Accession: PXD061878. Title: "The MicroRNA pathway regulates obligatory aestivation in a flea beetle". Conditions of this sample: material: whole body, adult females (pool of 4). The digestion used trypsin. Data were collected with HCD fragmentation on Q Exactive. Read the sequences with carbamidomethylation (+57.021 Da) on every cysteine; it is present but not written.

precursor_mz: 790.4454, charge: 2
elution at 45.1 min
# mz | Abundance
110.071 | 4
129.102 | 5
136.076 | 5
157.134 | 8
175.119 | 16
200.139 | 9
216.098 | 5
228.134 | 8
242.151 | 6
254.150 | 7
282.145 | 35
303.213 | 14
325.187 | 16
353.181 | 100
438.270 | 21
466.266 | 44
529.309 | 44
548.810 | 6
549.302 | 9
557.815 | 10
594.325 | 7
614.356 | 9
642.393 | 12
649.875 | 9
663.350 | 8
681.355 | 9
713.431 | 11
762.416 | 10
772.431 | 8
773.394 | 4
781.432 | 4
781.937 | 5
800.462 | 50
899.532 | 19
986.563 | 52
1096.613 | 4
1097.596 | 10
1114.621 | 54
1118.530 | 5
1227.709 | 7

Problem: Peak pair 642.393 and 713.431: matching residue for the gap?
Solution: The separation is 71.038, consistent with alanine (A) at residue mass 71.037.

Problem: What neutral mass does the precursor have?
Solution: Subtract 1.00728 from the m/z and multiply the result by 2: 1578.876 Da.

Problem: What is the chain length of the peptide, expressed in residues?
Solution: The peptide has 15 residues.

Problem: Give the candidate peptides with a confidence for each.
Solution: (pyro)-QAVAIQSVSALPEKR, very high, 99%

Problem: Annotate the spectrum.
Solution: 175.119 (y1); 303.213 (y2); 529.309 (y4); 642.393 (y5); 713.431 (y6); 800.462 (y7); 899.532 (y8); 986.563 (y9); 1114.621 (y10); 557.815 (y10^2); 1227.709 (y11); 614.356 (y11^2); 649.875 (y12^2); 282.145 (b3); 353.181 (b4); 466.266 (b5); 594.325 (b6); 681.355 (b7); 1096.613 (y10-H2O); 1097.596 (y10-NH3); 548.810 (y10-H2O^2); 549.302 (y10-NH3^2); 663.350 (b7-H2O); 762.416 (b8-H2O); 254.150 (a3); 325.187 (a4); 438.270 (a5); 781.432 (parent-H2O^2); 781.937 (parent-NH3^2); 216.098 (internal QS); 242.151 (internal IQ)

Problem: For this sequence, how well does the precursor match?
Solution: With a calculated m/z of 790.4438, the error comes to +2.1 ppm.

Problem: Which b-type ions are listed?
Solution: b3, b4, b5, b6 and b7.

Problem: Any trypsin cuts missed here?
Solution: 1 missed, following K14.

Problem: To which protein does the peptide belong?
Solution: Peptidase M20 dimerisation domain-containing protein (PSYICH_LOCUS504, A0A9P0CKF8), residues 27 to 41.